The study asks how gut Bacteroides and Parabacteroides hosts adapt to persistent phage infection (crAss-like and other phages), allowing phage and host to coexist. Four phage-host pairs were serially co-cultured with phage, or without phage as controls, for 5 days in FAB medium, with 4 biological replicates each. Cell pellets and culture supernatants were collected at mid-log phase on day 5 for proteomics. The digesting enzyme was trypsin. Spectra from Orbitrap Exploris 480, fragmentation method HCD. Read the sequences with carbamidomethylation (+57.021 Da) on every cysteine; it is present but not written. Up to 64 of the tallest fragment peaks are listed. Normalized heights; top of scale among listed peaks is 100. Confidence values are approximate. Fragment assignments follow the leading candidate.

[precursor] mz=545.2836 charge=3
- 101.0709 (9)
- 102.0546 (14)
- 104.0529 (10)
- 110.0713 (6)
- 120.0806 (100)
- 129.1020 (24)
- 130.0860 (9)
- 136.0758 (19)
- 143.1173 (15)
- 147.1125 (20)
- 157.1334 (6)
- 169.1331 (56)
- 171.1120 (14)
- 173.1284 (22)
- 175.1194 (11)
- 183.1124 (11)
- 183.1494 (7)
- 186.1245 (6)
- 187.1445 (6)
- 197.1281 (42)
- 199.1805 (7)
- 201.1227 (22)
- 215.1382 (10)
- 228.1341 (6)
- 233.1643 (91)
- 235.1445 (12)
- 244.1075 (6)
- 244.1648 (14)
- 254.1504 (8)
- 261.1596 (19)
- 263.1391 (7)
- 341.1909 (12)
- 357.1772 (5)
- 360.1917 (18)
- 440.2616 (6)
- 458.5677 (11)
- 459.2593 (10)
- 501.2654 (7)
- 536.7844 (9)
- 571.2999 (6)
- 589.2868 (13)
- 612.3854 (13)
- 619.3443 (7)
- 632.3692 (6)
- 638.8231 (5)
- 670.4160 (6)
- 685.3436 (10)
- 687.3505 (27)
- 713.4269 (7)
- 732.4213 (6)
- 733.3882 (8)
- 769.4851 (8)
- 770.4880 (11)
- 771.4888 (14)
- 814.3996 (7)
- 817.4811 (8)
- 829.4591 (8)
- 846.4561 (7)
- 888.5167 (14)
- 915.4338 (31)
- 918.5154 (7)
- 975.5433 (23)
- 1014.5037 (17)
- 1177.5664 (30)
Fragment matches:
  147.1125 y1 +K
  341.1909 y3 +GH
  440.2616 y4 +V
  571.2999 y5 +M
  685.3436 y6 +N
  915.4338 y8 +TE
  1014.5037 y9 +V
  1177.5664 y10 +Y
  589.2868 y10++
  638.8231 y11++ +V
  687.3505 y12++ +P
  458.5677 y12+++
  261.1596 b2 +FI
  129.1020 y1-H2O
  130.0860 y1-NH3
  233.1643 a2
  169.1331 int. PV-CO
  173.1284 int. VT-CO
  183.1124 int. VT-H2O
  197.1281 int. PV
  201.1227 int. VT
  235.1445 int. VY-CO
  263.1391 int. VY
  360.1917 int. PVY
  459.2593 int. PVYV
  102.0546 imm E
  104.0529 imm M
  110.0713 imm H
  120.0806 imm F
  136.0758 imm Y
Proposed peptide: FIPVYVTENMVGHK [99%]
PTMs: none | Mass error: -2.7 ppm | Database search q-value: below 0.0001 | Neutral mass: 1632.829 Da